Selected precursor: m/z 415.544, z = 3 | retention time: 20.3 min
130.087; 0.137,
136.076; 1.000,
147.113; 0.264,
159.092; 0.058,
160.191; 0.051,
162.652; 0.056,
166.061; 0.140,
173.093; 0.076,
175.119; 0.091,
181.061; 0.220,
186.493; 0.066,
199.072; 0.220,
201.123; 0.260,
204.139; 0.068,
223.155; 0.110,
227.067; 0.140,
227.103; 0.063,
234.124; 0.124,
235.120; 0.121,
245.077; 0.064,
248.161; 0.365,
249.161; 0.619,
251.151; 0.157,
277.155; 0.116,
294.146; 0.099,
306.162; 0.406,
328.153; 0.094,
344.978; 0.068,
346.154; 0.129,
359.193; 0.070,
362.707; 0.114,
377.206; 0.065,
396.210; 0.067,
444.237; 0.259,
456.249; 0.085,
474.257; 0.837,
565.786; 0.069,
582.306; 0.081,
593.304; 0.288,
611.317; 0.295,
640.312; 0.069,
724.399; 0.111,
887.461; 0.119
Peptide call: EDIYIHPETK
Confidence: secure
Competing matches: none
Molecular formula: C56H85N13O19; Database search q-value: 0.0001
Fragment annotation:
130.087  y1-NH3
136.076  immonium Y
147.113  y1
223.155  IH-CO internal
227.067  b2-H2O
227.103  PE internal
235.120  HP internal
245.077  b2
248.161  y2
249.161  IY-CO internal
251.151  IH internal
277.155  IY internal
306.162  y5^2+
328.153  PET internal
359.193  y3-H2O
362.707  y6^2+
377.206  y3
444.237  y7^2+
456.249  y4-H2O
474.257  y4
593.304  y5-H2O
611.317  y5
724.399  y6
887.461  y7

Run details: The sample: organism: Plasmodium falciparum; strain: NF54; extract: streptavidin pull-down of biotinylated proteins; method: nanoLC-MS/MS Orbitrap Exploris 480 DDA positive mode. Proteolysis was carried out with trypsin. The method of fragmentation was HCD.